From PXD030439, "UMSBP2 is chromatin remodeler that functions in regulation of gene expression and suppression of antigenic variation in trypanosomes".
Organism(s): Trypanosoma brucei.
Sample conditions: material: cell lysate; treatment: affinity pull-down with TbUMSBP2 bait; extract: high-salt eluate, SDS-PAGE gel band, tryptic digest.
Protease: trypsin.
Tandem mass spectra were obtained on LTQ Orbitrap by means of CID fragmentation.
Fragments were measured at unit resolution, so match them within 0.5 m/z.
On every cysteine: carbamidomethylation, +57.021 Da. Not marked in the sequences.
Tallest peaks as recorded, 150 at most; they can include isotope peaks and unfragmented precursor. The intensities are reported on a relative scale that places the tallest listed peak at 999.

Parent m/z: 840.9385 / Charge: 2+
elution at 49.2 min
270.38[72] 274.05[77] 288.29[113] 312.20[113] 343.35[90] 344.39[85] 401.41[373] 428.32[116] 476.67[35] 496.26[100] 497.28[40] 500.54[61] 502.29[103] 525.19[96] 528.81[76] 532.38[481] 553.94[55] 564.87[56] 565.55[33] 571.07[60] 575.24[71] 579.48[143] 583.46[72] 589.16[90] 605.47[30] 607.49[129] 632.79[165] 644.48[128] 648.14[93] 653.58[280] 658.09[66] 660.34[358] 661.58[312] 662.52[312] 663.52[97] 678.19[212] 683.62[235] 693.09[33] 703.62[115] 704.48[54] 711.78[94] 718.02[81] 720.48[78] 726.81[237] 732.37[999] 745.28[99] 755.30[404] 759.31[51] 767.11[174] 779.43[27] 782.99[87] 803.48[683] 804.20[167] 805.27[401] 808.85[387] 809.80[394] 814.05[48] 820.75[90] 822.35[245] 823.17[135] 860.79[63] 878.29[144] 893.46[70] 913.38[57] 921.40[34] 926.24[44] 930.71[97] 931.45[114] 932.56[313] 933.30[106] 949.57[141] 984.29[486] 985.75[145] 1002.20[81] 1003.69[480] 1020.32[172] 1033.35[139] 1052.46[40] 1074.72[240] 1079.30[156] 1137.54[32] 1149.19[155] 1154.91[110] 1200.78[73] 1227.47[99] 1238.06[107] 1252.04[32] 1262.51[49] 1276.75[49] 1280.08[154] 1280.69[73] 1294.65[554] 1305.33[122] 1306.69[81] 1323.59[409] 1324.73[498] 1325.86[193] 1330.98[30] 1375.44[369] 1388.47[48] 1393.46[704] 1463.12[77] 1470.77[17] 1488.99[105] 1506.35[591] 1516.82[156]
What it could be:
1. SSVLGYAAEAAEMILR | 99%
Mods: none
Calculated monoisotopic mass: 1679.8553 Da
Precursor mass error: +4.3 ppm
Explained intensity: 38%
Bond coverage: 10 of 15
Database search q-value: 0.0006
Taxon: Trypanosoma brucei
Stretches of unproven order: S1-V3, G5-Y6, A11-E12, L15-R16
Peak annotations: 288.29 [y2]; 401.41 [y3]; 532.38 [y4]; 732.37 [y6]; 803.48 [y7]; 932.56 [y8]; 1003.69 [y9]; 502.29 [y9 2+]; 1074.72 [y10]; 1294.65 [y12]; 648.14 [y12 2+]; 274.05 [b3]; 607.49 [b6]; 678.19 [b7]; 878.29 [b9]; 949.57 [b10]; 1280.69 [b13]; 1393.46 [b14]; 644.48 [y5-NH3]; 1276.75 [y12-H2O]; 589.16 [b6-H2O]; 660.34 [b7-H2O]; 931.45 [b10-H2O]; 1262.51 [b13-H2O]; 579.48 [a6]